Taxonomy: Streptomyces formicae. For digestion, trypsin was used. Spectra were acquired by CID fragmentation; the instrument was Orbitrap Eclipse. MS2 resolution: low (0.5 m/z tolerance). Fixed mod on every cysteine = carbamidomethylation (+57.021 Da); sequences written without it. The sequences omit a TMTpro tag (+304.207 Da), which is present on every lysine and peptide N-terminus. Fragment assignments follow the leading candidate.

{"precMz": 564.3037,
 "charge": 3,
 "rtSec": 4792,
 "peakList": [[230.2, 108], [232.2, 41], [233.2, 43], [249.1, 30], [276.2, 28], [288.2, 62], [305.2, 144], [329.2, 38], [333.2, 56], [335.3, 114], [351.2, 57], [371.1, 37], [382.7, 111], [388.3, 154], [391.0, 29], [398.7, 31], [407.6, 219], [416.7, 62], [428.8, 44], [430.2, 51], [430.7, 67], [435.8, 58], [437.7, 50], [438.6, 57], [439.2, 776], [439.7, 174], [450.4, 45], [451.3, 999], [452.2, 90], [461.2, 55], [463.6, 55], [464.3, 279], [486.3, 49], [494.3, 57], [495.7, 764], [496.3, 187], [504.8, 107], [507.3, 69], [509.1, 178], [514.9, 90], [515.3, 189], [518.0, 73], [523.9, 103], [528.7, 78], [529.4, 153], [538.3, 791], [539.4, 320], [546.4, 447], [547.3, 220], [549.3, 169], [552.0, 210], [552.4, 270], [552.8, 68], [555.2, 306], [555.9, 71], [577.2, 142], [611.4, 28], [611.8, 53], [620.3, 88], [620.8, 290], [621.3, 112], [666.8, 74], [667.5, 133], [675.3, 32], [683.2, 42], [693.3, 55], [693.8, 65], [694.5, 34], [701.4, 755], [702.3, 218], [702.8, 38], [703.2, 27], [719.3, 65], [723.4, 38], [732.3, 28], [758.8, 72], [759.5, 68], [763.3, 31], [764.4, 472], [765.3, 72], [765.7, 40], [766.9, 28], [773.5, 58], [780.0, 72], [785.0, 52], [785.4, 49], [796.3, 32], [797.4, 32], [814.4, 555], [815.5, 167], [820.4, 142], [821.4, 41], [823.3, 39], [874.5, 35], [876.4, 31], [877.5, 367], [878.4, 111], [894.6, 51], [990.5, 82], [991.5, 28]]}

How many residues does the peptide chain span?
Peptide length = 11 residues.

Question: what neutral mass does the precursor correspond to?
1689.889 Da, calculated as (m/z − 1.00728) × 3.

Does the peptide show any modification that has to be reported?
No modification to report.

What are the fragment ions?
288.2 is y2, 351.2 is y5²⁺, 407.6 is y6²⁺, 439.2 is b5²⁺, 451.3 is y3, 452.2 is y3 isotope, 464.3 is y7²⁺, 495.7 is b6²⁺, 538.3 is y4, 539.4 is y4 isotope, 701.4 is y5, 764.4 is b4, 765.3 is b4 isotope, 814.4 is y6, 815.5 is y6 isotope, 877.5 is b5, 878.4 is b5 isotope, 990.5 is b6, 991.5 is b6 isotope

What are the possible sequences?
ESNEILYSYLR
Assignment confidence: secure, 99%